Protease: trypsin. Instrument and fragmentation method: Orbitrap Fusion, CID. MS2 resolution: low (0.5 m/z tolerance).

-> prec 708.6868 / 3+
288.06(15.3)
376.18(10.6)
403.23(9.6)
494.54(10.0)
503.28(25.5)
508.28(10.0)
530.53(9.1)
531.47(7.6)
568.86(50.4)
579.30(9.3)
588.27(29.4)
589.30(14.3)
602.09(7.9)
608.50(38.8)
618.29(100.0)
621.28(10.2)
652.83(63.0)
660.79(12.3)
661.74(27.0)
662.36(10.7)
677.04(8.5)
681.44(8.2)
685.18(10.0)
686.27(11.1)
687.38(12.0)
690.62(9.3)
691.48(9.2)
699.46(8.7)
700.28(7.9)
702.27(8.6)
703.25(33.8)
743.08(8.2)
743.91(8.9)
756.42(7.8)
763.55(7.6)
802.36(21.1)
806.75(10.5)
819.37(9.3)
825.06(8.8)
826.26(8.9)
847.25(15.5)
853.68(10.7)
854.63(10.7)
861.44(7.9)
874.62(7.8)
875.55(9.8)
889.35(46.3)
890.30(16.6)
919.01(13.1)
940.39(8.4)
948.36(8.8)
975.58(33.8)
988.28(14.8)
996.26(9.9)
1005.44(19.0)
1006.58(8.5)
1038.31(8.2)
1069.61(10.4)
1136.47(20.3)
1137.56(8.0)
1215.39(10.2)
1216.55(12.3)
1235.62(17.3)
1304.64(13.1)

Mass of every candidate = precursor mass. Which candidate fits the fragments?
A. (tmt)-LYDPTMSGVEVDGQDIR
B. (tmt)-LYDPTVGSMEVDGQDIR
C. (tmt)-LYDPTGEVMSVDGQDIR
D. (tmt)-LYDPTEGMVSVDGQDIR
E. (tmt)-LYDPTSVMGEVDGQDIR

(tmt)-LYDPTEGMVSVDGQDIR (D). b and y ions matched in the spectrum: 9 for A, 11 for B, 12 for C, 16 for D and 13 for E.

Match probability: 0.99
Fragment annotation: y(2) = 288.06, y(3) = 403.23, b(8) 2+ = 568.86, y(5) = 588.27, y(5) M+1 = 589.30, b(9) 2+ = 618.29, b(3) = 621.28, b(10)-H2O 2+ = 652.83, b(10) 2+ = 661.74, y(6)-NH3 = 686.27, y(6) = 703.25, y(7) = 802.36, b(5) = 819.37, b(14) 2+ = 861.44, y(8) = 889.35, y(8) M+1 = 890.30, b(15) 2+ = 919.01, b(6) = 948.36, b(16) 2+ = 975.58, b(7) = 1005.44, b(7) M+1 = 1006.58, b(8) = 1136.47, b(8) M+1 = 1137.56, b(9) = 1235.62